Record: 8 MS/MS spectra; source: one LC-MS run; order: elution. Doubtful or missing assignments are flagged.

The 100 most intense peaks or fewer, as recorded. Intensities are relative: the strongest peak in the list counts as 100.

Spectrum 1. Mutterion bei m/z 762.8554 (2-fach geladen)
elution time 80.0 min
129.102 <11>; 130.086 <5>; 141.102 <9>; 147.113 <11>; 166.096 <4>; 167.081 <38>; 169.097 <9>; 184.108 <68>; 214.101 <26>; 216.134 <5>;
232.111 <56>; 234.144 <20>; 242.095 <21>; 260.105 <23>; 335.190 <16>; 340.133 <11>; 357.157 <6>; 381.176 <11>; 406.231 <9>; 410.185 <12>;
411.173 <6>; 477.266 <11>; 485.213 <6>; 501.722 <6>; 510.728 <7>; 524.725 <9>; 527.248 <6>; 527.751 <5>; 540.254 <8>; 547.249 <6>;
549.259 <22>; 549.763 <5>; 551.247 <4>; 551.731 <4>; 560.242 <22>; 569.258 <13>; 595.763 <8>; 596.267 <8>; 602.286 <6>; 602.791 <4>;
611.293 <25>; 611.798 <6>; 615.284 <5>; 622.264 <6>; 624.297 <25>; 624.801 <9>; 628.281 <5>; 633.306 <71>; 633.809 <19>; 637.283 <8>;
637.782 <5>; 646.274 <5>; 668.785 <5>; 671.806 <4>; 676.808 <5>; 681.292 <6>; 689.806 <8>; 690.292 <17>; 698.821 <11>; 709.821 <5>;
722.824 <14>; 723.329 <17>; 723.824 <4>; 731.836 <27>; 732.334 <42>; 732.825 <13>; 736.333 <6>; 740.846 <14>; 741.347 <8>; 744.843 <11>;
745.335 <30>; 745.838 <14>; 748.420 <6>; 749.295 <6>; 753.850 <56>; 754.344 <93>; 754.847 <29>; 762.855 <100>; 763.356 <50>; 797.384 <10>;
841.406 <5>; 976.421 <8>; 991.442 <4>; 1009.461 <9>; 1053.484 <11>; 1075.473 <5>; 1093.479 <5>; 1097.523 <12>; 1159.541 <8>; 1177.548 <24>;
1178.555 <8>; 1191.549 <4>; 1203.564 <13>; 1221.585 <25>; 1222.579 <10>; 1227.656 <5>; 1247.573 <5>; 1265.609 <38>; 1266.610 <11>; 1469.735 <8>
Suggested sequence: QMPAPDVATVAATSK with a calcium ion in place of two protons (+37.947 Da); the site is not settled [0.90]
Annotated peaks:
129.102,y1-H2O
130.086,y1-NH3
141.102,PA-CO internal
147.113,y1
169.097,PA internal
216.134,y2-H2O
232.111,a2
234.144,y2
242.095,b2-H2O
260.105,b2
335.190,y3
340.133,b3-NH3
357.157,b3
406.231,y4
410.185,b4-H2O
411.173,b4-NH3
477.266,y5
540.254,y11-H2O^2
549.259,y11^2
549.763,y11^2+i
624.297,y13-H2O^2
624.801,y13-H2O^2+i
633.306,y13^2
633.809,y13^2+i
698.821,y14^2
748.420,y8
753.850,precursor-H2O^2
754.344,precursor-NH3^2
754.847,precursor-NH3^2+i
762.855,precursor^2
763.356,precursor^2+i
1097.523,y11
1247.573,y13-H2O
1265.609,y13
1266.610,y13+i

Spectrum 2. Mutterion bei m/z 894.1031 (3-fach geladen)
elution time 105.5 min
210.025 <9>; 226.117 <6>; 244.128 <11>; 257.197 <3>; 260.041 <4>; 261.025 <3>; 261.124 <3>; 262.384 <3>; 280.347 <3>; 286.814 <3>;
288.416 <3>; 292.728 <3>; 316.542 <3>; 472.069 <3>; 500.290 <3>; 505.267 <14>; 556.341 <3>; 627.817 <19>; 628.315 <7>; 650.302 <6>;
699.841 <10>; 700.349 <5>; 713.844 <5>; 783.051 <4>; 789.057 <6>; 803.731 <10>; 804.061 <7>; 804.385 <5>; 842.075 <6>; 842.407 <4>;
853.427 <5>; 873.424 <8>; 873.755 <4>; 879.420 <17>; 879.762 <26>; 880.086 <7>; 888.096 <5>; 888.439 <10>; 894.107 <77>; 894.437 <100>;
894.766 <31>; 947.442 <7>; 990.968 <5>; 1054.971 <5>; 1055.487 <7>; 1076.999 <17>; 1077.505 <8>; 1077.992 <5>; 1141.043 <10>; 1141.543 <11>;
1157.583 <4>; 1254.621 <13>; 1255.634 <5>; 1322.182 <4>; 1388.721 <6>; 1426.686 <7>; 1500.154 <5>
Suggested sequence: GVDKKGDVVMPYVPPLPTEDAGTTR plus a calcium ion in place of two protons (+37.947 Da), site not determined [0.40]
Annotated peaks:
244.128,a3
257.197,KK internal
261.124,PY internal
505.267,y5
627.817,y12^2
628.315,y12^2+i
713.844,b13^2
803.731,y22^3
804.061,y22^3+i
842.075,y23^3
842.407,y23^3+i
888.096,precursor-H2O^3
888.439,precursor-NH3^3
894.107,precursor^3
894.437,precursor^3+i
894.766,precursor^3+2i
947.442,y9
1076.999,y20^2
1077.505,y20^2+i
1141.043,y21^2
1141.543,y21^2+i
1157.583,y11
1254.621,y12
1255.634,y12+i
1426.686,b13

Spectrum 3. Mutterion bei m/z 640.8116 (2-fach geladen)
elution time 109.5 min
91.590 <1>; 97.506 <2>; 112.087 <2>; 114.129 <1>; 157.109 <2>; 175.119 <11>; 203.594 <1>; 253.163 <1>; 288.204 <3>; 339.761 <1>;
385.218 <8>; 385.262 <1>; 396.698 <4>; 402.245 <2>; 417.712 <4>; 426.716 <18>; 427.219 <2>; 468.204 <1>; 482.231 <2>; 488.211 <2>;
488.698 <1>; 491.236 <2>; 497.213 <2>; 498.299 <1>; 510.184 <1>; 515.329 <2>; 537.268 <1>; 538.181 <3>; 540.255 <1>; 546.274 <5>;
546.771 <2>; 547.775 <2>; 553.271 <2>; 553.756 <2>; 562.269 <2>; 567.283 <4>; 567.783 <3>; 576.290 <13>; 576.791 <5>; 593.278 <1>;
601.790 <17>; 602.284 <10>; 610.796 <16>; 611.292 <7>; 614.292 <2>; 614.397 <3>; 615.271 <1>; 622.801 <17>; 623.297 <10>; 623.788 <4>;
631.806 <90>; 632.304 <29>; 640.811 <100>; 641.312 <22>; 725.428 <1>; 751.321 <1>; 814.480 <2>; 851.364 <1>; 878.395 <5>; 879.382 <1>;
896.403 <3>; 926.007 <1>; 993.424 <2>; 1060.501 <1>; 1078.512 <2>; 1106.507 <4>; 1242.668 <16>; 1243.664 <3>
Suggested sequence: no confident match

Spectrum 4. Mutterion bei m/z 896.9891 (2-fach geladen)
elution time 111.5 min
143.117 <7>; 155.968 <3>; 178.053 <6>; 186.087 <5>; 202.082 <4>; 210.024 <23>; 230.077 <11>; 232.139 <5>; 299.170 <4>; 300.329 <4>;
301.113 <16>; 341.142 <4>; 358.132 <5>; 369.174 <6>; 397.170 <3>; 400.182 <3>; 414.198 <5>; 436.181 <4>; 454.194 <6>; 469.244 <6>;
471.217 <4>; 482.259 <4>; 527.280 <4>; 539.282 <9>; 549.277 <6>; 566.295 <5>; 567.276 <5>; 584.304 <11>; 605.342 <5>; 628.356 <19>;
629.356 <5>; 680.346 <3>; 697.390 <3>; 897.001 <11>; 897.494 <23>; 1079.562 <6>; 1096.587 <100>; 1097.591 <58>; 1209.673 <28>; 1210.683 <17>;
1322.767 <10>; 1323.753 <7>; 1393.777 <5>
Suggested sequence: GIN[Deamidated]NALLPENKPWLGR [0.60]; GINN[Deamidated]ALLPENKPWLGR [0.25]
The fragments leave the site open.
Annotated peaks, taking the likeliest candidate:
143.117,a2
186.087,NA internal
202.082,N[Deamidated]N-CO internal
230.077,N[Deamidated]N internal
232.139,y2
299.170,NAL internal
301.113,N[Deamidated]NA internal
341.142,PEN internal
400.182,b4
414.198,IN[Deamidated]NA internal
454.194,b5-NH3
469.244,PENK internal
471.217,b5
566.295,b6-H2O
567.276,b6-NH3
584.304,b6
605.342,y10^2
628.356,y5
629.356,y5+i
697.390,b7
1079.562,y9-NH3
1096.587,y9
1097.591,y9+i
1209.673,y10
1210.683,y10+i
1322.767,y11
1393.777,y12

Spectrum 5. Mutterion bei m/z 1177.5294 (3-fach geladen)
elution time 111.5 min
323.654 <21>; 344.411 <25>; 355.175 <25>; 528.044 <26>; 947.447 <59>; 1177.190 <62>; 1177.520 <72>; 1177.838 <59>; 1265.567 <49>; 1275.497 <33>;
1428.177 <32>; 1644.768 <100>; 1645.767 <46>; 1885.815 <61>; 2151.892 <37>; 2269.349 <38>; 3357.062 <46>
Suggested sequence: RYEQAAAEMSQLMMSSAPANTQADSAEGGDQRK picked at isotope +1 [0.60]
Annotated peaks:
947.447,y9
1177.190,precursor^3
1177.520,precursor^3+i
1265.567,b11
1644.768,y16
1645.767,y16+i
1885.815,b17

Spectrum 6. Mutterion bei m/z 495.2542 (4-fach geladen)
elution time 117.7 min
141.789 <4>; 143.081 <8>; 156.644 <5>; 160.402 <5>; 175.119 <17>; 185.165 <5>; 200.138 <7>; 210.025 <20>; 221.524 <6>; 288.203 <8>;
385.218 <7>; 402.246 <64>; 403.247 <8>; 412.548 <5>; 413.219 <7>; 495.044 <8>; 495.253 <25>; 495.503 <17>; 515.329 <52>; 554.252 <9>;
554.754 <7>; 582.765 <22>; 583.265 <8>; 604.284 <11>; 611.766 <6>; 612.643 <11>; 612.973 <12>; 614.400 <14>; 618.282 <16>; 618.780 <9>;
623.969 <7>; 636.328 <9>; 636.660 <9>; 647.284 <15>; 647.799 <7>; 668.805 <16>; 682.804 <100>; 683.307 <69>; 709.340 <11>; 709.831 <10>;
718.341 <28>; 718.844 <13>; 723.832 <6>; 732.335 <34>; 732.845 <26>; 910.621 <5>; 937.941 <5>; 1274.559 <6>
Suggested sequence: AADQLAKEGIEAEVINLR with a calcium ion in place of two protons (+37.947 Da) (unlocalised) [0.90]
Annotated peaks:
143.081,b2
175.119,y1
200.138,AK internal
288.203,y2
385.218,y3-NH3
402.246,y3
403.247,y3+i
495.253,precursor^4
495.503,precursor^4+i
515.329,y4
582.765,b11^2
583.265,b11^2+i
612.643,y16^3
612.973,y16^3+i
614.400,y5
618.282,b12^2
618.780,b12^2+i
636.328,y17^3
636.660,y17^3+i
682.804,b13^2
683.307,b13^2+i
723.832,b14-NH3^2
732.335,b14^2

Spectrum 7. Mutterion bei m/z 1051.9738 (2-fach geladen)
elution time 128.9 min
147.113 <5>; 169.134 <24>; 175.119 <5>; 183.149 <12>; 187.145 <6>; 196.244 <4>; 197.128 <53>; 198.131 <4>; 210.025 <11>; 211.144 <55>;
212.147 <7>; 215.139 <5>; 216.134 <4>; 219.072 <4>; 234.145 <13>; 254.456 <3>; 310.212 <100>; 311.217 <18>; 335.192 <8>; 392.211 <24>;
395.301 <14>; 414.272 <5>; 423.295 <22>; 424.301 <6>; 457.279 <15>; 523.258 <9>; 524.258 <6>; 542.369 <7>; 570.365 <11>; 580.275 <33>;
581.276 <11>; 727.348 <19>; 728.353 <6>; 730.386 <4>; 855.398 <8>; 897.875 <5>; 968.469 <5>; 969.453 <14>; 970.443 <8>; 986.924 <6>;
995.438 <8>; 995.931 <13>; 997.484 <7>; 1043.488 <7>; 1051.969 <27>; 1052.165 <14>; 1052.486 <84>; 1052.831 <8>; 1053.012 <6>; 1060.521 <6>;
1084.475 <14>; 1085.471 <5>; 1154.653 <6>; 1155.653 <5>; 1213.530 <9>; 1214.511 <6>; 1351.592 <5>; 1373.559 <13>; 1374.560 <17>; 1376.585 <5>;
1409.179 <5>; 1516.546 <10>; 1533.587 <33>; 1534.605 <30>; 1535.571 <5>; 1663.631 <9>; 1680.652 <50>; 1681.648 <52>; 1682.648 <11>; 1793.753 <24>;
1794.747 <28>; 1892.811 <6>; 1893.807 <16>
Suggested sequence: IPVIFC[Carbamidomethyl]C[Carbamidomethyl]EN[Deamidated]NQFGMGTSK [0.75]; IPVIFC[Carbamidomethyl]C[Carbamidomethyl]ENN[Deamidated]QFGMGTSK [0.25]
The fragments leave the site open.
Annotated peaks, taking the likeliest candidate:
147.113,y1
169.134,PV-CO internal
183.149,a2
197.128,PV internal
198.131,PV internal+i
211.144,b2
212.147,b2+i
216.134,y2-H2O
234.145,y2
310.212,b3
311.217,b3+i
335.192,y3
392.211,y4
395.301,a4
423.295,b4
424.301,b4+i
457.279,PVIF internal
523.258,y5
524.258,y5+i
542.369,a5
570.365,b5
580.275,y6
581.276,y6+i
727.348,y7
728.353,y7+i
730.386,b6
855.398,y8
969.453,y9
986.924,y17-NH3^2
995.438,y17^2
995.931,y17^2+i
1051.969,precursor^2
1084.475,y10
1085.471,y10+i
1213.530,y11
1373.559,y12
1374.560,y12+i
1376.585,b11
1516.546,y13-NH3
1533.587,y13
1663.631,y14-NH3
1680.652,y14
1681.648,y14+i
1682.648,y14+2i
1793.753,y15
1794.747,y15+i
1892.811,y16

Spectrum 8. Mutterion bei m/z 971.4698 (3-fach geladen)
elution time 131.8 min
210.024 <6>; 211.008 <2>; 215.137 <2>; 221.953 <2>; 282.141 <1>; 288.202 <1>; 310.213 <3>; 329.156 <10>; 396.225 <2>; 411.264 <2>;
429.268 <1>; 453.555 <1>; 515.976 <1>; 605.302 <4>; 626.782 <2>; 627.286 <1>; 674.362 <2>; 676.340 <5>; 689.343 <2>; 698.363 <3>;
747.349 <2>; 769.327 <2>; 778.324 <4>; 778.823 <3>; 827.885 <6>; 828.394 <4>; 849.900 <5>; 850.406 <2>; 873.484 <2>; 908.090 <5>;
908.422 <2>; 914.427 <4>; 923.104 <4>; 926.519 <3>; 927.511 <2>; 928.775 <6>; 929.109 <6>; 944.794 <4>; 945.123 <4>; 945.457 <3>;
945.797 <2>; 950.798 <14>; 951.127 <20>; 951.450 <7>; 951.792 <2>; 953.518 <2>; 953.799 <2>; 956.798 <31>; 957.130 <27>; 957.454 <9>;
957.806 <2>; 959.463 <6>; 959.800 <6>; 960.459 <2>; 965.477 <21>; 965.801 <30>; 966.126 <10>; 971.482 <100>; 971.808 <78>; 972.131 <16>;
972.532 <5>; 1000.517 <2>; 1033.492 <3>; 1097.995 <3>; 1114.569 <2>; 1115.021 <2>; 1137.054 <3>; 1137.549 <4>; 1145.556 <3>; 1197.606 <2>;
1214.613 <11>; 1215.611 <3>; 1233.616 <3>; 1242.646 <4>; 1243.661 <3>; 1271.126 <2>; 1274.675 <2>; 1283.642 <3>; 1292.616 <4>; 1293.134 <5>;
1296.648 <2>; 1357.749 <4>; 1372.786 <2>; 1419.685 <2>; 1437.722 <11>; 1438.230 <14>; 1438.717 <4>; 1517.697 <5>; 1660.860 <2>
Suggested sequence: RGDYIPGLQVDGMDVLAVQEGTRWAK plus a calcium ion in place of two protons (+37.947 Da), site not determined [0.40]
Annotated peaks:
329.156,b3
396.225,PGLQ internal
605.302,b5
747.349,y13-NH3^2
769.327,b14-H2O^2
778.324,b14^2
778.823,b14^2+i
849.900,y15^2
850.406,y15^2+i
965.477,precursor-H2O^3
1000.517,b9
1033.492,b19^2
1097.995,b20^2
1145.556,y21-H2O^2
1214.613,b11
1215.611,b11+i
1292.616,y23^2
1357.749,y12

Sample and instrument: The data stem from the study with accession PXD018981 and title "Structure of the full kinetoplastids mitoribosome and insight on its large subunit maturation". Species listed for the study: Leishmania tarentolae and Trypanosoma cruzi cruzi. Protein cleavage by trypsin. Acquisition instrument: Q Exactive.